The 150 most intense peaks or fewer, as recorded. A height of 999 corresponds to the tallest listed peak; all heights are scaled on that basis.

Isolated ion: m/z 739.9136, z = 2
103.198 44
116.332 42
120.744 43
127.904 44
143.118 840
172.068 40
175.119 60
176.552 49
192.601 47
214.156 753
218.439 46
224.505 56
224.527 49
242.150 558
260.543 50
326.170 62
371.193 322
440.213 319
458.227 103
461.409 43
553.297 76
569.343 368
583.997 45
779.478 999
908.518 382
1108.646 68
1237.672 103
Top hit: [Carbamidomethyl]-LAESIEPLPPVTR
Match probability: 70%
Runners-up: something else (30%)
Observed mass: 1477.813 Da
Matched peaks:
- 143.12: a_1
- 175.12: y_1
- 214.16: a_2
- 242.15: b_2
- 371.19: b_3
- 440.21: b_4-H2O
- 458.23: b_4
- 553.30: b_5-H2O
- 569.34: y_5
- 779.48: y_7
- 908.52: y_8
- 1108.65: y_10
- 1237.67: y_11

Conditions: The sample originates from Verticillium dahliae JR2. Sample conditions: strain: JR2; material: mycelium; medium: potato dextrose medium; time: 5 days growth; extract: GFP-Trap pull-down eluate. Peptides were produced with trypsin as the protease. The experiment used Q Exactive HF as its mass spectrometer. These are deconvoluted peaks, so an ion of higher charge, the precursor included, can appear at its 1+ m/z.